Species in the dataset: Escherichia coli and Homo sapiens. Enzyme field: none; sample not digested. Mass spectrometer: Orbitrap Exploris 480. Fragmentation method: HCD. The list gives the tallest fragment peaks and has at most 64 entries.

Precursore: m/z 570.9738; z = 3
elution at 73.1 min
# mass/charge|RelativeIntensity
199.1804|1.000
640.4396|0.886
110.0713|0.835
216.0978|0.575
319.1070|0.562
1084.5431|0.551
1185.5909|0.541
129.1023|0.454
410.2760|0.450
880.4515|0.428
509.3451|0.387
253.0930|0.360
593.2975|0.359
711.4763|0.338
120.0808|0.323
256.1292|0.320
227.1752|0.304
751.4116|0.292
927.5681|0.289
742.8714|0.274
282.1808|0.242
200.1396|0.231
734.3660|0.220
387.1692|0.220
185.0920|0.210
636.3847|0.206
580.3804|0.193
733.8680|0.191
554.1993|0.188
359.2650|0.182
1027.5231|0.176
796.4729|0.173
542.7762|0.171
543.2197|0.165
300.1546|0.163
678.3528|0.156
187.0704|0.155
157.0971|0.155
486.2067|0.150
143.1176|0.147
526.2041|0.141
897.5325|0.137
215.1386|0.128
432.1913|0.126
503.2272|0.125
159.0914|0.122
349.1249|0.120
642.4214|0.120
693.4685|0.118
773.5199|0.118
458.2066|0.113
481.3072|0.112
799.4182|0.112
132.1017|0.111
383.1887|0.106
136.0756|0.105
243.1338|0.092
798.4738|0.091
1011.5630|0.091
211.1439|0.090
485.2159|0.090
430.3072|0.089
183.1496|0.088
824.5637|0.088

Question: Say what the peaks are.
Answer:
636.38 y5
751.41 y6
880.45 y7
1027.52 y8
1084.54 y9
542.78 y9²⁺
1185.59 y10
593.30 y10²⁺
678.35 y12²⁺
742.87 y13²⁺
799.42 y14²⁺
227.18 b2
733.87 y13-H2O²⁺
734.37 y13-NH3²⁺
199.18 a2
300.15 int LEG
120.08 imm(F)

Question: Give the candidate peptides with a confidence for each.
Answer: LLEGITGFEDSVRKF (prob. 0.99)
Probable co-eluting peptide: TNCLAPLAKVI (2+, m/z 571.83): y1 132.10, b2 216.10, b3 319.11, y3 359.27, b4 432.19, b5 503.23, y6 640.44, y7 711.48, y8 824.56, y9 927.57, b10 1011.56